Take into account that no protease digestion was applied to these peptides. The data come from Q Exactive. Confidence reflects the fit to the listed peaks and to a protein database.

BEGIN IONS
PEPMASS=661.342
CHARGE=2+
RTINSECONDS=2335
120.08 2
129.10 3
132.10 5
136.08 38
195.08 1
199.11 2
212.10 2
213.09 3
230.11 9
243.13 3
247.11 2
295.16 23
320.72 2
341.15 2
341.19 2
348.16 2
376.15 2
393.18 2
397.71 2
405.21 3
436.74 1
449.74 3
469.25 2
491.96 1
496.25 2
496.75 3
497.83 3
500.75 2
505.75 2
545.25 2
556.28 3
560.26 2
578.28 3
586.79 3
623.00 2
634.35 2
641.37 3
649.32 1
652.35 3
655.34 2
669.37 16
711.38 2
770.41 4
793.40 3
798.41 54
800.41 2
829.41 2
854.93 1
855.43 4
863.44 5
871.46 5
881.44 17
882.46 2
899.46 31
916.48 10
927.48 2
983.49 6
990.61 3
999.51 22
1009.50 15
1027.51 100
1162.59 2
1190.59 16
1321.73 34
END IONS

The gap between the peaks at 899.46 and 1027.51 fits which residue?
A difference of 128.05 is observed; it matches glutamine (Q), residue mass 128.06.

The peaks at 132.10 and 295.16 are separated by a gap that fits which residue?
Between the peaks lies a gap of 163.06, matching tyrosine (Y), for which the residue mass is 163.06.

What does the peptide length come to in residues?
A total of 11 residues.

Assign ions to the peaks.
132.10 (y1 +L) | 295.16 (y2 +Y) | 341.19 (b3 +SPR) | 469.25 (b4 +Q) | 556.28 (b5 +S) | 669.37 (b6 +L) | 798.41 (b7 +E) | 899.46 (b8 +T) | 1027.51 (b9 +Q) | 405.21 (y3-H2O) | 881.44 (b8-H2O) | 1009.50 (b9-H2O) | 505.75 (b9-NH3++) | 586.79 (b10-H2O++) | 641.37 (a6) | 770.41 (a7) | 871.46 (a8) | 999.51 (a9) | 212.10 (int(TQ-H2O)) | 230.11 (int(TQ)) | 243.13 (int(LE)) | 393.18 (int(TQY)) | 711.38 (int(PRQSLE)) | 136.08 (Imm-Y)

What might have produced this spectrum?
SPRQSLETQYL
Confidence in the match: near certain, 99%

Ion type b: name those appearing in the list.
b3, b4, b5, b6, b7, b8 and b9.

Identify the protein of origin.
Serine/threonine-protein kinase SIK2 (SIK2, Q9H0K1), residues 670 to 680.